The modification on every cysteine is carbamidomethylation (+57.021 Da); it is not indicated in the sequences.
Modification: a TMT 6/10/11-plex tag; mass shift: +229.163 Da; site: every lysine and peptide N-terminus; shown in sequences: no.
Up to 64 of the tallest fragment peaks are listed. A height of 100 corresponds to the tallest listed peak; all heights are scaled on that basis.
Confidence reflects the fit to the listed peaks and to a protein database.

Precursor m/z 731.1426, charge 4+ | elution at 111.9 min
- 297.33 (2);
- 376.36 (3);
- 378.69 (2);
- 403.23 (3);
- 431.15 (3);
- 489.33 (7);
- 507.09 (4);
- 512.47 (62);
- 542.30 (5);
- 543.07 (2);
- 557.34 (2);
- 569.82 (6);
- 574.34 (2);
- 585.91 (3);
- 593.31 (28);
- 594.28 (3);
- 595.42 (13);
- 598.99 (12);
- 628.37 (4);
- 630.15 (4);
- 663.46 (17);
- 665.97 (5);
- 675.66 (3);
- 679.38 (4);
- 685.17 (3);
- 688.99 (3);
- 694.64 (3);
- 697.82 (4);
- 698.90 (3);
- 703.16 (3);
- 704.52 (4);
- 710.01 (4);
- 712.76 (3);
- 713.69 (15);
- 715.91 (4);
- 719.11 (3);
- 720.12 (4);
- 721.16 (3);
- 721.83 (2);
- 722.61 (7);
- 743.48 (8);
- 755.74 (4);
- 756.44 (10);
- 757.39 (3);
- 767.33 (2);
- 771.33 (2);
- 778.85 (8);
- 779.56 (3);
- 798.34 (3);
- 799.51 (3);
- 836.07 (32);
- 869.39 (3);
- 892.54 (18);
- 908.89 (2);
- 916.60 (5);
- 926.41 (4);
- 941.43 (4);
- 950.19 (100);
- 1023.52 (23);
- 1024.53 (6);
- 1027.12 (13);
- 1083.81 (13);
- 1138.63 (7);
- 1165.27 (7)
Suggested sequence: LDRDVLAALECANIDPGLYPAIHR (firm, 99%)
Modifications: only the fixed ones | Formula: C126[13C]4H210N35[15N]O38S | Matched intensity: 68% | Cleavages seen: 11 of 23 | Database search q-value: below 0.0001 | From protein: Ankyrin repeat and LEM domain-containing protein 2 (Ankle2, Q6P1H6) | Observed mass: 2920.541 Da
What each peak is: b15(2+) = 950.19 | y9(2+) = 512.47 | b13(2+) = 836.07 | y5 = 593.31 | y9 = 1023.52 | b14(2+) = 892.54 | b10(2+) = 663.46 | b18(2+) or b8 = 1083.81 | b17(2+) = 1027.12 | b9(2+) = 598.99 | y6 = 756.44 | b12(2+) = 778.85 | y10 = 1138.63 | b19(2+) = 1165.27 | y9 M+1 = 1024.53 | y8 = 926.41 | y5 M+1 = 594.28 | y6 M+1 = 757.39 | y13(2+) = 719.11 | y7 = 869.39

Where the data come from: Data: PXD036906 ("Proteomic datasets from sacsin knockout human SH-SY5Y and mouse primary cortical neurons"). Source organism: Mus musculus. The protease used was trypsin. Fragmentation | CID. The fragment scans are low resolution (about ±0.5 m/z).